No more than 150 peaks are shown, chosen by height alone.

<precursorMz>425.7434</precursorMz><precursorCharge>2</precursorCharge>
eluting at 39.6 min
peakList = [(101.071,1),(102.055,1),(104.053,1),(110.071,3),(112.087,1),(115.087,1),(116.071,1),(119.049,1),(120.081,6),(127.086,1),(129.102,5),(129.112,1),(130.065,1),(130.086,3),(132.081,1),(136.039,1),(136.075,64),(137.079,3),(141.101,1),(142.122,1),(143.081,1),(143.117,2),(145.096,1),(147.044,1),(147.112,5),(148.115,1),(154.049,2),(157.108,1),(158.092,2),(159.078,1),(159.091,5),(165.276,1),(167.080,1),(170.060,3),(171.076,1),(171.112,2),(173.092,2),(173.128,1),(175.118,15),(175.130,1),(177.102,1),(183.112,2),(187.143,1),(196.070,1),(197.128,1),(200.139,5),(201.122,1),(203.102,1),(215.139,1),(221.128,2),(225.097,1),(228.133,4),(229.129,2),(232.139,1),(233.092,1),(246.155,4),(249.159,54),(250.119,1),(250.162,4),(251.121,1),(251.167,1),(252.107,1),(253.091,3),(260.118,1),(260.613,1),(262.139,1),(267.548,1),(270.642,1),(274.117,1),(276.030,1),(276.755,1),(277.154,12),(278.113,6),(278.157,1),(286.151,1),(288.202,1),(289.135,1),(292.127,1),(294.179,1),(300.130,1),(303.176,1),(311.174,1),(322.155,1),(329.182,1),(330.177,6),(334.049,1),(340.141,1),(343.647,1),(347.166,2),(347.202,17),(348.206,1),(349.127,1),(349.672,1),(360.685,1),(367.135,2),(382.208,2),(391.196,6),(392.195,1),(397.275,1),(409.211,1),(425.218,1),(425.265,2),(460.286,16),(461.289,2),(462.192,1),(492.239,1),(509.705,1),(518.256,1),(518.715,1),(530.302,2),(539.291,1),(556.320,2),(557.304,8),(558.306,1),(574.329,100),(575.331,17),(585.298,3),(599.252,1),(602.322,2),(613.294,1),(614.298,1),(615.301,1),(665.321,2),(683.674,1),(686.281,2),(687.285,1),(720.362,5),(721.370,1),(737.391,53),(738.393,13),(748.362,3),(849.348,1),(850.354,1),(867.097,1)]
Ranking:
1. IYNITAR, almost certain
PTMs: none; Molecular formula: C38H63N11O11; Monoisotopic mass: 849.4709 Da; Intensity explained: 78%; Backbone bonds with an ion: 6 of 6; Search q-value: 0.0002; Source protein: 3-dehydroquinate synthase (AXG93_4324s1570, A0A176W020); Measured neutral mass: 849.472 Da
Ion assignments:
112.087 imm(R-NH3)
129.112 imm(R)
136.075 imm(Y)
137.079 imm(Y)+i
145.096 internal TA-CO
157.108 y1-H2O
158.092 y1-NH3
173.092 internal TA
175.118 y1
187.143 internal IT-CO
197.128 internal IT-H2O
200.139 internal NI-CO
215.139 internal IT
228.133 internal NI
229.129 y2-NH3
246.155 y2
249.159 a2
250.119 internal YN-CO
250.162 a2+i
251.167 a2+2i
277.154 b2
278.113 internal YN
278.157 b2+i
329.182 internal NIT
330.177 y3-NH3
347.202 y3
348.206 y3+i
360.685 y6-NH3(2+)
391.196 b3
460.286 y4
461.289 y4+i
556.320 y5-H2O
557.304 y5-NH3
558.306 y5-NH3+i
574.329 y5
575.331 y5+i
720.362 y6-NH3
721.370 y6-NH3+i
737.391 y6
738.393 y6+i

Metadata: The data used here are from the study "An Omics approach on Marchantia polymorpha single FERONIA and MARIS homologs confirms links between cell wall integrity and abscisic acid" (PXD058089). Material from Marchantia polymorpha was analysed. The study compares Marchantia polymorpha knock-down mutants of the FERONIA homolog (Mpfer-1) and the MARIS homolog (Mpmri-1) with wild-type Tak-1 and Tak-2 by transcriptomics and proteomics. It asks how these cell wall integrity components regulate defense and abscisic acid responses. Proteolysis: trypsin. Mass spectrometer: Q Exactive Plus. Fragmentation method: HCD.